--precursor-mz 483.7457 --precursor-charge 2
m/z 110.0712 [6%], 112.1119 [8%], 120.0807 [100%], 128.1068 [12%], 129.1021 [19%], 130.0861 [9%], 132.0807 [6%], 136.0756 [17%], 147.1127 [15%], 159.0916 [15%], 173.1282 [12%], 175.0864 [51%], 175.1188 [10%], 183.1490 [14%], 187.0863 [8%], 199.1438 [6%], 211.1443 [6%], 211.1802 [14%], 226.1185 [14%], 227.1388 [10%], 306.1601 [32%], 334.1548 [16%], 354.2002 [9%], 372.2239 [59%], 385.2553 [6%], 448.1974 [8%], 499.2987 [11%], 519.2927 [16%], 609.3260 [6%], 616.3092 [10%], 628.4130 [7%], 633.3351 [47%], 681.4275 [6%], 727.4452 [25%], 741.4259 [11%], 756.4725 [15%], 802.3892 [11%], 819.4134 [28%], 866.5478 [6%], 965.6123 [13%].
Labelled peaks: 147.11 = y1 +K | 372.22 = y3 +PQ | 519.29 = y4 +F | 633.34 = y5 +N | 819.41 = y6 +W | 334.15 = b2 +FW | 448.20 = b3 +N | 129.10 = y1-H2O | 130.09 = y1-NH3 | 616.31 = y5-NH3 | 802.39 = y6-NH3 | 306.16 = a2 | 226.12 = internal-PQ | 120.08 = Imm-F | 159.09 = Imm-W
Likeliest peptide: FWNFPQK (prob. 0.99)
Mods: none
Elemental formula: C49H63N11O10
Monoisotopic mass: 965.4759 Da
Precursor mass error: +0.9 ppm
Measured neutral mass: 965.477 Da

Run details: The biological source of the sample is Nicotiana benthamiana. Sample conditions: material: leaf nuclear fractions and isolated Cajal bodies; extract: fluorescence-activated sorted nuclei and particles, crosslink reversed; method: label-free, Orbitrap Exploris 480, top20 HCD; pooled peak list. Digestion was done with trypsin. Fragment peaks have been charge-reduced to 1+ wherever their charge could be determined.